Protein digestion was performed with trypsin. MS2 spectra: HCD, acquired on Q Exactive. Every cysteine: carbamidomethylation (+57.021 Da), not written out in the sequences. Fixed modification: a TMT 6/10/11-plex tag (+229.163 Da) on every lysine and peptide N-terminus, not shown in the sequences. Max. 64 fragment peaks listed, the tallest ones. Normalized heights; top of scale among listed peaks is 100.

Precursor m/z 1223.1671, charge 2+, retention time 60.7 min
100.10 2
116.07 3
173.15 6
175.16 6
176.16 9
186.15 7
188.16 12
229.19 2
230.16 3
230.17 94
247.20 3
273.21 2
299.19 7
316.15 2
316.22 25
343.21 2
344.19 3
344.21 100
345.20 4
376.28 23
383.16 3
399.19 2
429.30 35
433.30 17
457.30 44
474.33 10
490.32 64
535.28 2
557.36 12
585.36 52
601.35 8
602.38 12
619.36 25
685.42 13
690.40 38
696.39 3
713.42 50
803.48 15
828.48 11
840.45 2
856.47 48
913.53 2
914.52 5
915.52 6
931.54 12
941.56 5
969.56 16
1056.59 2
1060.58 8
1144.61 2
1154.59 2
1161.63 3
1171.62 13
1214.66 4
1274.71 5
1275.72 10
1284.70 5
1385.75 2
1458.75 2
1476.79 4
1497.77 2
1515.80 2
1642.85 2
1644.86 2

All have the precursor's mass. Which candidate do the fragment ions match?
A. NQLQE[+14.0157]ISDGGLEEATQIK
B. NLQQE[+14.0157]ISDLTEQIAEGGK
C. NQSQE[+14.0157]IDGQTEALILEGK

The answer is B. b and y ions matched: 10 for A, 22 for B and 3 for C.

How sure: 90%
Interpreted peaks:
  230.17 cleaved tag
  316.15 ISD internal
  316.22 a1
  344.21 b1
  376.28 y1
  429.30 a2
  433.30 y2
  457.30 b2
  490.32 y3
  557.36 a3
  585.36 b3
  601.35 y4-H2O
  619.36 y4
  685.42 a4
  690.40 y5
  696.39 b4-NH3
  713.42 b4
  803.48 y6
  828.48 a5
  856.47 b5
  913.53 y7-H2O
  914.52 y7-NH3
  915.52 y7-NH3 M+1
  931.54 y7
  941.56 a6
  969.56 b6
  1056.59 b7
  1060.58 y8
  1144.61 y9-NH3
  1154.59 b8-NH3
  1161.63 y9
  1171.62 b8
  1214.66 prec-NH3++
  1274.71 y10
  1284.70 b9
  1385.75 b10
  1458.75 y12-H2O
  1476.79 y12
  1497.77 b11-NH3
  1642.85 b12